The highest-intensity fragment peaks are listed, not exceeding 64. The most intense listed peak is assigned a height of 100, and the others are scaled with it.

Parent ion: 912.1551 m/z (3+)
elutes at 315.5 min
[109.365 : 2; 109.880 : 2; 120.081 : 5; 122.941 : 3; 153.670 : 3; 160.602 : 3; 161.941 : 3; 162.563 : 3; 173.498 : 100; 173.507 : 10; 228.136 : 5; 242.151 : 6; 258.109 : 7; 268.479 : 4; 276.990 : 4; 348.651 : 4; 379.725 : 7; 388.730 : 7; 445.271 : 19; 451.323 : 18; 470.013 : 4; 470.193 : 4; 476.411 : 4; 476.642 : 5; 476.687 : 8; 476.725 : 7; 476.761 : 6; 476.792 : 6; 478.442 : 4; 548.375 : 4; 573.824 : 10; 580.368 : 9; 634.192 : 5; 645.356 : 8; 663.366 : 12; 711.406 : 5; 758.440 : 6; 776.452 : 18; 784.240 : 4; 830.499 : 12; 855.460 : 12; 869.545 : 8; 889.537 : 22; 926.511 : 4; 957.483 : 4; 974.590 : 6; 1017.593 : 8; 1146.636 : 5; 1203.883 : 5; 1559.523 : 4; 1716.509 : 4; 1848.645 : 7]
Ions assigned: 451.32 y1, 580.37 y2, 711.41 y3, 855.46 y5, 663.37 b4, 776.45 b5, 889.54 b6, 1017.59 b7, 1146.64 b8, 645.36 b4-H2O, 758.44 b5-H2O
Candidate: (+304.21)-EAASILQELQVETYGSMEK(+304.21)
Conf.: 0.99
Formula: C107[13C]14H198N24[15N]4O40S
Monoisotopic mass: 2733.4392 Da
Share of listed intensity explained: 28%
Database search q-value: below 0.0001
Protein: 26S proteasome non-ATPase regulatory subunit 12 (Psmd12, Q9D8W5)
Location: 161-179
Species: Mus musculus

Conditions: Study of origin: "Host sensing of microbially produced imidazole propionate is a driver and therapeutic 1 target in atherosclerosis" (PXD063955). The sample material stems from Mus musculus. Cleaved with trypsin. Spectra were acquired by HCD fragmentation; the instrument was Orbitrap Fusion.